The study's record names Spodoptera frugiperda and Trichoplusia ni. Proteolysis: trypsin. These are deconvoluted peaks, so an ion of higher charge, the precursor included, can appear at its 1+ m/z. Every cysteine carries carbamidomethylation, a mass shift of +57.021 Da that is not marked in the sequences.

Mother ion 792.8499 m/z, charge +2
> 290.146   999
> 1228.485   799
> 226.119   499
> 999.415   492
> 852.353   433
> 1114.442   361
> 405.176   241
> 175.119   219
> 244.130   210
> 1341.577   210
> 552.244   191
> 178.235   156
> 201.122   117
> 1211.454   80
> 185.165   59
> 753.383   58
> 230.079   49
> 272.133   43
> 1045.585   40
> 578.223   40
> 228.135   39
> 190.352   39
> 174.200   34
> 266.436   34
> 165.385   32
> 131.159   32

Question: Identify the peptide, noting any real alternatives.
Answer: GSVLNDFGNEFN[Deamidated]DR - 99%

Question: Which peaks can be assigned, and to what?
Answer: {"175.119": "y1", "290.146": "y2", "405.176": "y3", "552.244": "y4", "852.353": "y7", "999.415": "y8", "1114.442": "y9", "1228.485": "y10", "1341.577": "y11", "244.130": "b3", "272.133": "y2-H2O", "1211.454": "y10-NH3", "226.119": "b3-H2O", "228.135": "int LN", "230.079": "int ND"}

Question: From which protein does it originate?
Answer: 2',5'-phosphodiesterase 12 (LOC113508106, A0A7E5X374, Trichoplusia ni), residues 179 to 192; the same sequence is also encoded elsewhere (other genes: 1).